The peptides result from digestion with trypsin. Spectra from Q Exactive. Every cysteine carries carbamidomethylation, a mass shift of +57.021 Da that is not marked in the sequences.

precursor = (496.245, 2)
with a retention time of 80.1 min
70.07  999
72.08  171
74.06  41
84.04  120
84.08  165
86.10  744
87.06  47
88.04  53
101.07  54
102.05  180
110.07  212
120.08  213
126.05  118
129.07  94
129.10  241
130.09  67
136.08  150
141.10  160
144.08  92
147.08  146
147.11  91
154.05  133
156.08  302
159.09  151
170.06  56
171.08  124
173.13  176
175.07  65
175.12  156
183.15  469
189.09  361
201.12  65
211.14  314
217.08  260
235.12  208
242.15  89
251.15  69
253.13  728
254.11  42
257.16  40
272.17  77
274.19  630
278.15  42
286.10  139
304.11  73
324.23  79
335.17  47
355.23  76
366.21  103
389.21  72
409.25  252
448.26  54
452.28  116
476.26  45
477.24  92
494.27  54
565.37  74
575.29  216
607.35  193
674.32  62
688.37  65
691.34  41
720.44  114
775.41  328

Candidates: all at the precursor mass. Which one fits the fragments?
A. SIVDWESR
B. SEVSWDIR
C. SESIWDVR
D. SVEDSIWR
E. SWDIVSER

C, that is, SESIWDVR.

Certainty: 0.99
Peaks accounted for:
* 72.08 = Imm-V
* 84.04 = Imm-E-H2O
* 86.10 = Imm-L/I
* 88.04 = Imm-D
* 102.05 = Imm-E
* 159.09 = Imm-W
* 175.12 = y1
* 189.09 = a2
* 217.08 = b2
* 257.16 = y2-NH3
* 274.19 = y2
* 286.10 = b3-H2O
* 304.11 = b3
* 389.21 = y3
* 575.29 = y4
* 688.37 = y5
* 775.41 = y6